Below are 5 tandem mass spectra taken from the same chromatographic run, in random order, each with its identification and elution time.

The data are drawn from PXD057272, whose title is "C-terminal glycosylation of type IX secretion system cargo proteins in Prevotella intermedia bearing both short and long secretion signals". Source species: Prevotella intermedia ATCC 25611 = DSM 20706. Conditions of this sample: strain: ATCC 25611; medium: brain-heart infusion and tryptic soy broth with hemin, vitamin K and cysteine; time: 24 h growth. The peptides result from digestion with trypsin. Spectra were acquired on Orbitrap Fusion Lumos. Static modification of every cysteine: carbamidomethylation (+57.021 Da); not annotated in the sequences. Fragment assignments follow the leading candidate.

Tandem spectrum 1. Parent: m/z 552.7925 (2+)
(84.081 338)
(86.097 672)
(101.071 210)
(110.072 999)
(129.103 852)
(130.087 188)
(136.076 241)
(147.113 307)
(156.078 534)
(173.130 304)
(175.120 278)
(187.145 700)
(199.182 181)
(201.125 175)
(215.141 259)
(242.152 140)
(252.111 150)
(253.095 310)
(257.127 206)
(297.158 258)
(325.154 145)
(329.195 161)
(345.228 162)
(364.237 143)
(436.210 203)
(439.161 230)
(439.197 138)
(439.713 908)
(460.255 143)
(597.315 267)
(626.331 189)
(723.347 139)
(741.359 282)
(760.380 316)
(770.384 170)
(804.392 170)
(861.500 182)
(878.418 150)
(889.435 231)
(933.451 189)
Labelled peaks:
156.078	y1
257.127	y2
626.331	y6
741.359	y7
878.418	y8
439.713	y8++
364.237	b3
723.347	y7-H2O
199.182	a2
242.152	int. AGI
86.097	imm L/I
101.071	imm Q
110.072	imm H
Candidates:
1) ILHDAGIQTH - 99%
Elution time: 23.2 minutes

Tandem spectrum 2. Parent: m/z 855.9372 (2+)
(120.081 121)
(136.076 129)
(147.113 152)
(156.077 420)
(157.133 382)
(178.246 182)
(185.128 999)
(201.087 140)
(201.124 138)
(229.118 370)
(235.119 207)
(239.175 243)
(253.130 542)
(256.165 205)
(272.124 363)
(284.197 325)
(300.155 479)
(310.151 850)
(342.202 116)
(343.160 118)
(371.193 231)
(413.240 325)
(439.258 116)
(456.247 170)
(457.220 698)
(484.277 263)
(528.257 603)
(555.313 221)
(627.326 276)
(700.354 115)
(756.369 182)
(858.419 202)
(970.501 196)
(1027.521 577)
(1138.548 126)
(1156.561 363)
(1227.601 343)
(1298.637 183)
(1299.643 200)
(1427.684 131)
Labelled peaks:
156.077	y1
253.130	y2
310.151	y3
457.220	y4
528.257	y5
627.326	y6
756.369	y7
970.501	y9
1027.521	y10
1156.561	y11
1227.601	y12
1298.637	y13
1427.684	y14
185.128	b2
284.197	b3
413.240	b4
484.277	b5
555.313	b6
235.119	y2-H2O
1138.548	y11-H2O
157.133	a2
201.087	int. EA
201.124	int. VE-CO
229.118	int. VE
272.124	int. EAA
300.155	int. VEA
342.202	int. LVE
371.193	int. VEAA
120.081	imm F
1299.643	y13 isotope
Candidates:
1) ALVEAAEGLTEVAFGPH - 99%
Elution time: 52.2 minutes

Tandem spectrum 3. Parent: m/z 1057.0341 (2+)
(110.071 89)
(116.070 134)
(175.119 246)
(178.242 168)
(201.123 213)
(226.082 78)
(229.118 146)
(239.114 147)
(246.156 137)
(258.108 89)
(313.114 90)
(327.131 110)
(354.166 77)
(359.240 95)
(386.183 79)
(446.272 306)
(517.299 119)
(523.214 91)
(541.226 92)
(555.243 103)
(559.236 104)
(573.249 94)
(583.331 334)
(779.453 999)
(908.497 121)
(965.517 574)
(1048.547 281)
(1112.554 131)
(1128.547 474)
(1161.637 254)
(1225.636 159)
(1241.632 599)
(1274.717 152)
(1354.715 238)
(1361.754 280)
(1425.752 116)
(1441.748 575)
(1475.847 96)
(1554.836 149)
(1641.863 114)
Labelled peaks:
175.119	y1
246.156	y2
359.240	y3
446.272	y4
583.331	y5
779.453	y7
908.497	y8
965.517	y9
1128.547	y10
1241.632	y11
1354.715	y12
1441.748	y13
1554.836	y14
1641.863	y15
229.118	b2
559.236	b5
541.226	b5-H2O
201.123	a2
110.071	imm H
Candidates:
1) EVENSLSLLM[+31.9898]GEPVHSIAR - 90%
Elution time: 41.9 minutes

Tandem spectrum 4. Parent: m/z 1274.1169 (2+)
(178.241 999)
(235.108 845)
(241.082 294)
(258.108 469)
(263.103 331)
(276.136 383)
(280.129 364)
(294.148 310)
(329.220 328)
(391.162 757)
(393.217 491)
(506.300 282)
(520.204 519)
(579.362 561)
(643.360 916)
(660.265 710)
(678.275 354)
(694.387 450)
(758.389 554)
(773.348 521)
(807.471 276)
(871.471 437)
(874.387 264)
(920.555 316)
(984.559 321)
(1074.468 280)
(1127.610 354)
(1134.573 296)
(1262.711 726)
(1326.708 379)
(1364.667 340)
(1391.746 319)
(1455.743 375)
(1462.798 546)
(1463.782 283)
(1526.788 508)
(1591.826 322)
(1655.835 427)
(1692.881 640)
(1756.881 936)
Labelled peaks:
294.148	y2
393.217	y3
506.300	y4
643.360	y5
758.389	y6
871.471	y7
984.559	y8
1127.610	y9
1326.708	y11
1455.743	y12
1526.788	y13
1655.835	y14
1756.881	y15
263.103	b2
391.162	b3
520.204	b4
678.275	b6
276.136	y2-H2O
329.220	y3-CH4SO
579.362	y5-CH4SO
694.387	y6-CH4SO
807.471	y7-CH4SO
920.555	y8-CH4SO
1262.711	y11-CH4SO
1391.746	y12-CH4SO
1462.798	y13-CH4SO
1591.826	y14-CH4SO
1692.881	y15-CH4SO
660.265	b6-H2O
773.348	b7-H2O
874.387	b8-H2O
1074.468	b10-H2O
235.108	a2
258.108	int. QE
Candidates:
1) DFQEGTLTEAEAQE[+14.0157]LIDHIVM[+15.9949]K - 90%
Elution time: 55.7 minutes

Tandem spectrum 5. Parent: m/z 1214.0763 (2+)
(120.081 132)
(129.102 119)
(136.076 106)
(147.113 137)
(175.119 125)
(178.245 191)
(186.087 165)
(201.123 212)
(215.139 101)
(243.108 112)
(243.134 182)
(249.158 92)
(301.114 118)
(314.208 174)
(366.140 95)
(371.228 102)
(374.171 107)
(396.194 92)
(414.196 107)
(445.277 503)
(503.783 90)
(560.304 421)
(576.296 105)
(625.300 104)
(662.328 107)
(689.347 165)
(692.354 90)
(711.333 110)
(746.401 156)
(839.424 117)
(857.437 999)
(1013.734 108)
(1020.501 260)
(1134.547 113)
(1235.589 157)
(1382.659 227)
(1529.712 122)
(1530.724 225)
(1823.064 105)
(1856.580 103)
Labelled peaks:
147.113	y1
445.277	y4
560.304	y5
689.347	y6
857.437	y8
1020.501	y9
1134.547	y10
1235.589	y11
1382.659	y12
186.087	b2
129.102	y1-H2O
371.228	y3-NH3
839.424	y8-H2O
215.139	int. EL-CO
243.108	int. NAG
243.134	int. EL
301.114	int. N[+0.9840]GQ
396.194	int. FFT
414.196	int. N[+0.9840]GQL
120.081	imm F
136.076	imm Y
Candidates:
1) ANAGNDELLFFTNYPAEN[+0.9840]GQLK - 98%
Elution time: 50.7 minutes